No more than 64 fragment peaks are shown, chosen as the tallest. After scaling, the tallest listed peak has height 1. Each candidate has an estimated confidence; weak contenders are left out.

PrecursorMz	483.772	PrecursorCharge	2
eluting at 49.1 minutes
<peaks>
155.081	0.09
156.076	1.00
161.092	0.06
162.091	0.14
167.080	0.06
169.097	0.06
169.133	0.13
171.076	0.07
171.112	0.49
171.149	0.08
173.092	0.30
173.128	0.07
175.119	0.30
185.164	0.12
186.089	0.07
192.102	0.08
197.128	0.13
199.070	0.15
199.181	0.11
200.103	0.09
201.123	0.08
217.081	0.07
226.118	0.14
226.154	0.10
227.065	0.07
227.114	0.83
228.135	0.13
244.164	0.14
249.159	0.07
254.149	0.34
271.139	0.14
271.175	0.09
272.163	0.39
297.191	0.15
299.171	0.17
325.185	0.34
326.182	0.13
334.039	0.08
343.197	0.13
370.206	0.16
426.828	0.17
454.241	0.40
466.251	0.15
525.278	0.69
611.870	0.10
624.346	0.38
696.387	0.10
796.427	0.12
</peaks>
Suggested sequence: VATAVAGAVAH
Match probability: 0.99
Could also be: none close
Modifications: none
Theoretical neutral mass: 965.5294 Da
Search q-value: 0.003
Termini: one end was not made by the enzyme
Order not shown by the fragments: V1-A2, G7-A8
Ions assigned: y1 = 156.076, y2 = 227.114, y3 = 326.182, y5 = 454.241, y6 = 525.278, y7 = 624.346, y9 = 796.427, b2 = 171.112, b3 = 272.163, b4 = 343.197, b3-H2O = 254.149, b4-H2O = 325.185, a3 = 244.164, AT-H2O internal = 155.081, AT internal = 173.092, AGA internal = 200.103, VAG internal = 228.135, AVAG internal = 299.171

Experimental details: Sample details: organism: Trichodesmium; material: colonies of mixed morphology; setting: open ocean surface, subtropical Atlantic; extract: SDS protein extract, tryptic digest. enzyme=trypsin. Which instrument? Q Exactive HF.